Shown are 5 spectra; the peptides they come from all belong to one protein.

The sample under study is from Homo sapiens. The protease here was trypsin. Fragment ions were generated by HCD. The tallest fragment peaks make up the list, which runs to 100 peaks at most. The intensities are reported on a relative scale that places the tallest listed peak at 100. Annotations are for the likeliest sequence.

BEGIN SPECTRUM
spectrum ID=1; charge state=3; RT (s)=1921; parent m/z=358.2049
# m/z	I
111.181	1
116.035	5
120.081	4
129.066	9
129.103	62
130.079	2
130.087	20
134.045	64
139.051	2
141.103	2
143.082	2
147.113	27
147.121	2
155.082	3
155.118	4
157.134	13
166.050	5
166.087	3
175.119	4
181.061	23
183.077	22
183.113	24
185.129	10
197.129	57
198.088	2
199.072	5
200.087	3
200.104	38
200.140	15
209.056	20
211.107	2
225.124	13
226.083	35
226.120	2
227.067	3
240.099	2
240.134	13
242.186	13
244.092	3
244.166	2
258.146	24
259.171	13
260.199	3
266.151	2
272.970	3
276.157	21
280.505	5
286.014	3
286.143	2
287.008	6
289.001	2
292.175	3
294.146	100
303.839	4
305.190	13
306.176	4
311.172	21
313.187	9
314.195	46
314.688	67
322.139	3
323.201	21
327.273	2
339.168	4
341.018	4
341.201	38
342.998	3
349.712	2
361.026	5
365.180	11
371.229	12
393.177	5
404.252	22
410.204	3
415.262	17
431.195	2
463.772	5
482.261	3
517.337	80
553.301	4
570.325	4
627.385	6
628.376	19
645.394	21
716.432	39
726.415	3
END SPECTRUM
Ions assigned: y1+ (147.113) | y2+ (276.157) | y3+ (404.252) | y4+ (517.337) | y4++ (259.171) | y5+ (645.394) | y5++ (323.201) | y6+ (716.432) | y7++ (415.262) | b2+ (244.092) | y1-H2O+ (129.103) | y1-NH3+ (130.087) | y2-H2O+ (258.146) | y5-H2O+ (627.385) | y5-H2O++ (314.195) | y5-NH3++ (314.688) | y6-H2O++ (349.712) | y8-NH3++ (463.772) | b2-H2O+ (226.083) | b2-NH3+ (227.067) | b3-H2O+ (339.168) | b4-H2O+ (410.204) | int(IA-CO) (157.134) | int(IA) (185.129) | int(AQ) (200.104) | int(LK) (242.186) | int(IAQ) (313.187) | int(LKE) (371.229)
Leading candidate: ENIAQLKEK
Probability correct: 0.99

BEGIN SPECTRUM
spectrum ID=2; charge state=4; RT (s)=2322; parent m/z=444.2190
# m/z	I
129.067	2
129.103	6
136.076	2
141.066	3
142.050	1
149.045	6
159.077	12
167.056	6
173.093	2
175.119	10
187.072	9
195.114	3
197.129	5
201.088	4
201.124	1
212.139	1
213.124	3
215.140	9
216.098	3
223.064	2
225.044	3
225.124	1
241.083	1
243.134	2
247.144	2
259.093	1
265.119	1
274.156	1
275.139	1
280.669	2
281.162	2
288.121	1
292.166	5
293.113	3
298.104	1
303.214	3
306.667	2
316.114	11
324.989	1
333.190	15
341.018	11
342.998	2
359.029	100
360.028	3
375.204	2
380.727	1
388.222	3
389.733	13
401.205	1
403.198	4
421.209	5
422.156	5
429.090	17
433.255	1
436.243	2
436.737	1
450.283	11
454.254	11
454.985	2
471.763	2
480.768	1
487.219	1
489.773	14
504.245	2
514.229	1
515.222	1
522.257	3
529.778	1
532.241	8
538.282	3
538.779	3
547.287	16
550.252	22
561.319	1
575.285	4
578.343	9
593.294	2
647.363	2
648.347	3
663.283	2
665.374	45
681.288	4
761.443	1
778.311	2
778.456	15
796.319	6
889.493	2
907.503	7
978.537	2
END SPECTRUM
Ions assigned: y1+ (175.119) | y2+ (303.214) | y3+ (450.283) | y4+ (578.343) | y5+ (665.374) | y5++ (333.190) | y6+ (778.456) | y6++ (389.733) | y7+ (907.503) | y7++ (454.254) | y8+ (978.537) | y8++ (489.773) | y9++ (547.287) | b2+ (292.166) | b3+ (421.209) | b4+ (550.252) | b5+ (681.288) | b6+ (796.319) | y3-NH3+ (433.255) | y4-NH3+ (561.319) | y4-NH3++ (281.162) | y5-H2O+ (647.363) | y5-NH3+ (648.347) | y6-H2O++ (380.727) | y7-H2O+ (889.493) | y8-H2O++ (480.768) | y9-H2O++ (538.282) | b2-H2O+ (274.156) | b2-NH3+ (275.139) | b3-H2O+ (403.198) | b4-H2O+ (532.241) | b5-H2O+ (663.283) | b6-H2O+ (778.311) | a4+ (522.257) | int(N[Deamidated]A-CO) (159.077) | int(AE-CO) (173.093) | int(N[Deamidated]A) (187.072) | int(AE) (201.088) | int(IS) (201.124) | int(EI-CO) (215.140) | int(SQ) (216.098) | int(EI-H2O) (225.124) | int(EE-H2O) (241.083) | int(EI) (243.134) | int(EE) (259.093) | int(YE-CO) (265.119) | int(YE) (293.113) | int(N[Deamidated]AE-H2O) (298.104) | int(N[Deamidated]AE) (316.114) | int(AEIS) (401.205) | int(YEE) (422.156) | immonium Y (136.076) | y9-H2O++ isotope (538.779)
Leading candidate: KYEEMN[Deamidated]AEISQFKR
Probability correct: 0.99

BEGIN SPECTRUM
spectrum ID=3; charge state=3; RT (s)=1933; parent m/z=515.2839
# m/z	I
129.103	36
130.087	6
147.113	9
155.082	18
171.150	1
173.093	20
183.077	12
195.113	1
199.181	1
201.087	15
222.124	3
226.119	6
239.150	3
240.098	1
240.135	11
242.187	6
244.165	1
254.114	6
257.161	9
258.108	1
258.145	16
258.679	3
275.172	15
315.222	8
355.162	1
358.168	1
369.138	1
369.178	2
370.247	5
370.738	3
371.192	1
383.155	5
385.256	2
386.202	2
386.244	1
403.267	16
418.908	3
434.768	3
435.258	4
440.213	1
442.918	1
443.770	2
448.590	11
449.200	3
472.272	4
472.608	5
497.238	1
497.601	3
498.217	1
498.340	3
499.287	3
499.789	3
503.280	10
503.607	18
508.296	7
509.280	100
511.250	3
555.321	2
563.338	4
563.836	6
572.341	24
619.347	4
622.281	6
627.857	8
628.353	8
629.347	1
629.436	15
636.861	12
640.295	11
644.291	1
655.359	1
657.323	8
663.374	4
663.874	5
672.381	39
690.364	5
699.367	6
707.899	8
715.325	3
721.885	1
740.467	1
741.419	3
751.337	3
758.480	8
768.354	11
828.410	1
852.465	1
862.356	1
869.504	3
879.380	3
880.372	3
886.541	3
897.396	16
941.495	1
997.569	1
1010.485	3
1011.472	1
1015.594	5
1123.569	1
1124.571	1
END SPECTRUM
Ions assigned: y1+ (147.113) | y2+ (275.172) | y3+ (403.267) | y4++ (258.679) | y5+ (629.436) | y5++ (315.222) | y6+ (758.480) | y7+ (886.541) | y7++ (443.770) | y8++ (508.296) | y9++ (572.341) | y10++ (636.861) | y11++ (672.381) | y11+++ (448.590) | y12++ (707.899) | y12+++ (472.272) | b2+ (201.087) | b12++ (699.367) | y1-H2O+ (129.103) | y1-NH3+ (130.087) | y2-H2O+ (257.161) | y2-NH3+ (258.145) | y3-H2O+ (385.256) | y3-NH3+ (386.244) | y4-H2O+ (498.340) | y6-H2O+ (740.467) | y6-H2O++ (370.738) | y7-NH3+ (869.504) | y7-H2O++ (434.768) | y7-NH3++ (435.258) | y8-H2O+ (997.569) | y8-H2O++ (499.287) | y9-H2O++ (563.338) | y10-H2O++ (627.857) | y10-NH3++ (628.353) | y11-H2O++ (663.374) | y11-NH3++ (663.874) | b2-H2O+ (183.077) | b3-H2O+ (254.114) | b4-H2O+ (383.155) | b5-H2O+ (511.250) | b6-H2O+ (640.295) | b7-H2O+ (768.354) | b8-H2O+ (897.396) | b8-H2O++ (449.200) | b9-H2O+ (1010.485) | b9-NH3+ (1011.472) | b10-H2O+ (1123.569) | b12-H2O++ (690.364) | a2+ (173.093) | precursor-H2O+++ (509.280) | int(EQ-H2O) (240.098) | int(LK) (242.187) | int(EQ) (258.108) | int(LKQ) (370.247) | int(QEL) (371.192) | int(KEQ) (386.202) | y12+++ isotope (472.608) | y8-H2O++ isotope (499.789) | b10-H2O+ isotope (1124.571)
Leading candidate: EAAEKEQELLKQK
Probability correct: 0.99

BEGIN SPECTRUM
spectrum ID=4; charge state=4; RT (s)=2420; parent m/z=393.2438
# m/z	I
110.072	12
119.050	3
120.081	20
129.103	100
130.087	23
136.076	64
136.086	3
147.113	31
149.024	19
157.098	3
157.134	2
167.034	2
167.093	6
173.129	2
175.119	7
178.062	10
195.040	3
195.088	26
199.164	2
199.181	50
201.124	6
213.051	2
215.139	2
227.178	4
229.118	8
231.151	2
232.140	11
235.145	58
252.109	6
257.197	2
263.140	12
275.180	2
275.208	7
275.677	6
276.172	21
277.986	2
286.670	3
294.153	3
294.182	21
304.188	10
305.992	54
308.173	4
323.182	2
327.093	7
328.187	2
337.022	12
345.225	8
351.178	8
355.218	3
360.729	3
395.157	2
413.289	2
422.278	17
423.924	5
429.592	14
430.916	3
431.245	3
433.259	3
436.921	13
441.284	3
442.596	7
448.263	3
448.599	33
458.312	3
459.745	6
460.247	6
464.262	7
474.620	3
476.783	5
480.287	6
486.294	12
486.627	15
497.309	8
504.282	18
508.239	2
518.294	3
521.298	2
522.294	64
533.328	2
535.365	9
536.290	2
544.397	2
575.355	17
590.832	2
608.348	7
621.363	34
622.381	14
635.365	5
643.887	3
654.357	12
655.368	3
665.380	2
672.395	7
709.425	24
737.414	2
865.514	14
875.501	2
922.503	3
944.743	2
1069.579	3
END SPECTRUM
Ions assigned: y1+ (147.113) | y2+ (275.208) | y3+ (422.278) | y4+ (535.365) | y6+ (709.425) | y6++ (355.218) | y8+ (865.514) | y8++ (433.259) | y9++ (497.309) | y11++ (575.355) | y12++ (643.887) | y12+++ (429.592) | y13++ (672.395) | y13+++ (448.599) | y14+++ (486.294) | b2+ (227.178) | y1-H2O+ (129.103) | y1-NH3+ (130.087) | y2-H2O+ (257.197) | y12-NH3++ (635.365) | a2+ (199.181) | int(GHG) (252.109) | int(IGH) (308.173) | int(GHGV) (351.178) | immonium H (110.072) | immonium F (120.081) | y14+++ isotope (486.627)
Leading candidate: LIGHGVKGVSSLFKK
Probability correct: 0.99

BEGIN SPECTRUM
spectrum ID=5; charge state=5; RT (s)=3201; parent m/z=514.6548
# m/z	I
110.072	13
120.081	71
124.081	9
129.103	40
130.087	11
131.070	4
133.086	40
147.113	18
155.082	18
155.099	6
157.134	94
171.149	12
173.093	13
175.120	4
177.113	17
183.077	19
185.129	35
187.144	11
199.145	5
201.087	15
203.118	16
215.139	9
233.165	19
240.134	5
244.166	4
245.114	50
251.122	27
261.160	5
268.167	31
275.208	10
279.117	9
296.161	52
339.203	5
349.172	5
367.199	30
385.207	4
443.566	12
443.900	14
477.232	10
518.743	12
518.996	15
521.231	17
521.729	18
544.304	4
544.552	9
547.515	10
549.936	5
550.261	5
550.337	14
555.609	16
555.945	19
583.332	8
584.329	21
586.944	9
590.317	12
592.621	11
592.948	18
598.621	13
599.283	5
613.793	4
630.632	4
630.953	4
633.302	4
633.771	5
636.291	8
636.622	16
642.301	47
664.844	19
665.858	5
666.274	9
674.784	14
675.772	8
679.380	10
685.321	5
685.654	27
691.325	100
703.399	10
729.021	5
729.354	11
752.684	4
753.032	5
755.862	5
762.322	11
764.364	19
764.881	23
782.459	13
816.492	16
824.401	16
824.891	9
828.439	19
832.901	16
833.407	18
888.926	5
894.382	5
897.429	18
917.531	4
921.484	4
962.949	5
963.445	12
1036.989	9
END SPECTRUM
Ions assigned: y1+ (147.113) | y2+ (275.208) | y4+ (550.337) | y5+ (679.380) | y7+ (921.484) | y13++ (832.901) | y13+++ (555.609) | y14++ (897.429) | y14+++ (598.621) | y15++ (962.949) | y15+++ (642.301) | y16+++ (691.325) | y17+++ (729.021) | b2+ (201.087) | b4+ (385.207) | b14++ (824.891) | b14+++ (550.261) | b16+++ (630.953) | y1-H2O+ (129.103) | y1-NH3+ (130.087) | y12-NH3++ (755.862) | y13-NH3++ (824.401) | y14-NH3++ (888.926) | b2-H2O+ (183.077) | b3-H2O+ (296.161) | b4-H2O+ (367.199) | a2+ (173.093) | immonium H (110.072) | immonium F (120.081) | y13+++ isotope (555.945) | y17+++ isotope (729.354) | y13++ isotope (833.407)
Leading candidate: EAIAIFMEHSFKDENQEFQKK
Probability correct: 0.99

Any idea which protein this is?
Guanylate-binding protein 6 (GBP6, Q6ZN66).

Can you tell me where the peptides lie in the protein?
EAIAIFMEHSFKDENQEFQKK (362-382), EAAEKEQELLKQK (496-508), ENIAQLKEK (525-533), KYEEMNAEISQFKR (567-580), LIGHGVKGVSSLFKK (614-628).

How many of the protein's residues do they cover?
72 of 633 residues (11%).